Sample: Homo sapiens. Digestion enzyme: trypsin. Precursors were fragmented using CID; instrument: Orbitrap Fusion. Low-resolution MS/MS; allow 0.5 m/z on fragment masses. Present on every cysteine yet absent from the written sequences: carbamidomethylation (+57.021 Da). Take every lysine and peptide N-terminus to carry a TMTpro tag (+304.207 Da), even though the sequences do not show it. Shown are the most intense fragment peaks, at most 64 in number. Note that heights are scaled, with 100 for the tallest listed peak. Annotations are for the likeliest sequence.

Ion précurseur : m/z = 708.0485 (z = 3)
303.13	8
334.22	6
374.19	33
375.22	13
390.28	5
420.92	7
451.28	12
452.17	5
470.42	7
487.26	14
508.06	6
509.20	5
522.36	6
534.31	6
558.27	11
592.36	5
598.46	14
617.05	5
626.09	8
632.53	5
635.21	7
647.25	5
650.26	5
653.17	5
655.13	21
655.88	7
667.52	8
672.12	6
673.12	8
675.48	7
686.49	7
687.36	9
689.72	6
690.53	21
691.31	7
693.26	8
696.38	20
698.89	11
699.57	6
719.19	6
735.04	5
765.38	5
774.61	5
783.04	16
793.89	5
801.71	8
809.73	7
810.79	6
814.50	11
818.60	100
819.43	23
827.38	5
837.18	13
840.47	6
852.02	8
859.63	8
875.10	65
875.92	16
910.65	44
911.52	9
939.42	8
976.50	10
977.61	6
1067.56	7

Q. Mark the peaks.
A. 818.60 -> b11 2+; 875.10 -> b12 2+; 910.65 -> b13 2+; 374.19 -> y3; 690.53 -> y12-H2O 2+; 655.13 -> b8 2+; 783.04 -> b10 2+; 487.26 -> y4; 598.46 -> b7 2+; 814.50 -> y7; 558.27 -> y5; 939.42 -> b5; 303.13 -> y2; 1067.56 -> b6; 686.49 -> y6; 699.57 -> y12 2+; 840.47 -> b4; 592.36 -> y10 2+

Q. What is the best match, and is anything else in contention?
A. {"YQEDVQQLQQALAQR": 0.99}

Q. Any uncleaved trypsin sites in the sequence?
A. The peptide contains none.

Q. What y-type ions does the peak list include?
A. y2, y3, y4, y5, y6, y7, y10 and y12.